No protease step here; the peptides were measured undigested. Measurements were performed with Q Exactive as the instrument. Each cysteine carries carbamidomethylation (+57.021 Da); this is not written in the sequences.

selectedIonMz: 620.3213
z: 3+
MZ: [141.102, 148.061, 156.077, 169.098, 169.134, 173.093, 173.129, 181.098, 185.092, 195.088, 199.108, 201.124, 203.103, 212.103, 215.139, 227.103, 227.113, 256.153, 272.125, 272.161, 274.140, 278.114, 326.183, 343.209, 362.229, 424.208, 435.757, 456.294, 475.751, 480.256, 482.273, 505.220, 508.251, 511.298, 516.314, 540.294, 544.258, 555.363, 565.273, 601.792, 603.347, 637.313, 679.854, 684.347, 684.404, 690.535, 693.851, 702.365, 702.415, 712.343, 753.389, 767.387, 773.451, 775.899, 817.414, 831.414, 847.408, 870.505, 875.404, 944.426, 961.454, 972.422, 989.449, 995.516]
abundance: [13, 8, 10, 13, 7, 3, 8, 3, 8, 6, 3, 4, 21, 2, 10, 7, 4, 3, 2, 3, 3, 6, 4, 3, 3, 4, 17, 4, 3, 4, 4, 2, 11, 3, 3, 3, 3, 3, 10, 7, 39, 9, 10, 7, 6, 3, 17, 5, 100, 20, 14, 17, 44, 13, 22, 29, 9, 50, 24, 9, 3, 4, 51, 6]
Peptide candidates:
  GDVVHGFYNPAVSRIVE (99%)
Mods: none
Formula: C84H127N23O25
Theoretical neutral mass: 1857.9373 Da
Error: +2.5 ppm
Matched intensity: 62%
Bond coverage: 11 of 16
From protein: Calcium-transporting ATPase type 2C member 1 (Atp2c1, Q80XR2)
Location: 389-405
Taxon: Mus musculus
Observed mass: 1857.942 Da
Residues whose order the peaks leave open: G1-V3, V4-H5, R14-V16
Peak identities: y(6) 702.415; b(9) 989.449; y(8) 870.505; y(7) 773.451; y(5) 603.347; b(8) 875.404; b(7) 712.343; y(8)^2 435.757; PA internal 169.098; PA-28 internal 141.102; b(5) 508.251; b(6) 565.273; a(8) 847.408; y(1) 148.061; a(7) 684.347; YN internal 278.114; y(6)-18 684.404; HG internal 195.088; a(5) 480.256; b(9)-17 972.422; VSRI internal 456.294; y(4) 516.314; PAVSR internal 511.298; a(9) 961.454; VSR internal 343.209; b(3) 272.125; HGFY internal 505.220; NP internal 212.103